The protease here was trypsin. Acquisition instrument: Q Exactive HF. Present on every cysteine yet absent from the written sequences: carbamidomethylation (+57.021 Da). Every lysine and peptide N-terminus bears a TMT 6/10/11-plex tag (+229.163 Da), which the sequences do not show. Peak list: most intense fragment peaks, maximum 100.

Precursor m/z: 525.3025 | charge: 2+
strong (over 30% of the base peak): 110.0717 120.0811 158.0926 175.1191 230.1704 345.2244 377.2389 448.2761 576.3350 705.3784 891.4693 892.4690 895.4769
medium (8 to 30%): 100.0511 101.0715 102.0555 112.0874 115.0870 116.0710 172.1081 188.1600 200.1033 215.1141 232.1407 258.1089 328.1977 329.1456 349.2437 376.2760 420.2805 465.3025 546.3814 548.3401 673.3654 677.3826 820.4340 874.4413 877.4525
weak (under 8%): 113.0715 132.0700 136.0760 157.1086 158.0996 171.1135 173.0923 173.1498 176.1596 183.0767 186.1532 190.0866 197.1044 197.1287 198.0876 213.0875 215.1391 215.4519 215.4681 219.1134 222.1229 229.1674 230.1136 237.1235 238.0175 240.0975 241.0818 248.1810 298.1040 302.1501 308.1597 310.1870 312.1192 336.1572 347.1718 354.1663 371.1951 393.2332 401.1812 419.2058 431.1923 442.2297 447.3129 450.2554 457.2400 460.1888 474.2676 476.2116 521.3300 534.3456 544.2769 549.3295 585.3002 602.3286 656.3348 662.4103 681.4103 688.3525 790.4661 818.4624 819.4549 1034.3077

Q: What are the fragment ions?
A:
175.1191: y1+
232.1407: y2+
345.2244: y3+
474.2676: y4+
602.3286: y5+
673.3654: y6+
377.2389: b1+
448.2761: b2+
576.3350: b3+
705.3784: b4+
818.4624: b5+
157.1086: y1-H2O+
158.0926: y1-NH3+
215.1141: y2-NH3+
328.1977: y3-NH3+
457.2400: y4-NH3+
585.3002: y5-NH3+
656.3348: y6-NH3+
688.3525: b4-NH3+
349.2437: a1+
420.2805: a2+
548.3401: a3+
677.3826: a4+
790.4661: a5+
171.1135: internal LG
172.1081: internal AQ-CO
200.1033: internal AQ
230.1136: internal QE-CO
240.0975: internal QE-H2O
258.1089: internal QE
329.1456: internal AQE
371.1951: internal QEL
442.2297: internal AQEL
101.0715: Imm-Q
102.0555: Imm-E
112.0874: Imm-R-NH3
120.0811: Imm-F
230.1704: intact tag

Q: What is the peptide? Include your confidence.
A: FAQELGR (confident)